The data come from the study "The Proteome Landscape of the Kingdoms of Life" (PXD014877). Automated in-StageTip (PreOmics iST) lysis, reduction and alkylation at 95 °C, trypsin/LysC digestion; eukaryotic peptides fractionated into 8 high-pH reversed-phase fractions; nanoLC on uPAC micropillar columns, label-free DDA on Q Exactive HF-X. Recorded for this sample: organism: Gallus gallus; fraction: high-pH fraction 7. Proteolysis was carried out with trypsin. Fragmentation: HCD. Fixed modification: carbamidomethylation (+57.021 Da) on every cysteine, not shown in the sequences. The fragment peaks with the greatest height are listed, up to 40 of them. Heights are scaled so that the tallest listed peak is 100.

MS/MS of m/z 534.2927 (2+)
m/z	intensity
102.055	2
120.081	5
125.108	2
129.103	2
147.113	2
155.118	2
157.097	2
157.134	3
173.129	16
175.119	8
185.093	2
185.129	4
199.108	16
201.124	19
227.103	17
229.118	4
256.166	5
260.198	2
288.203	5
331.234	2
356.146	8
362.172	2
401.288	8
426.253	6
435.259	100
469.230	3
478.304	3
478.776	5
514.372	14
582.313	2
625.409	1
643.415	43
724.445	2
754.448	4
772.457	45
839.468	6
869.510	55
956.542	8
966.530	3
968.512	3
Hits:
1) VEDFVFALK (0.90)
PTMs: none; Elemental formula: C52H78N10O14; Calculated monoisotopic mass: 1066.5699 Da; Explained intensity: 11%; Backbone bonds with an ion: 7 of 8; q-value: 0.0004; Neutral mass: 1066.571 Da; Residues the ladder does not order: F4-V5
Interpreted peaks: immonium E = 102.055 | immonium F = 120.081 | y1-H2O = 129.103 | y1 = 147.113 | a2 = 201.124 | b2 = 229.118 | y2 = 260.198 | y3 = 331.234 | y4 = 478.304 | y6 = 724.445 | y7 = 839.468 | y8 = 968.512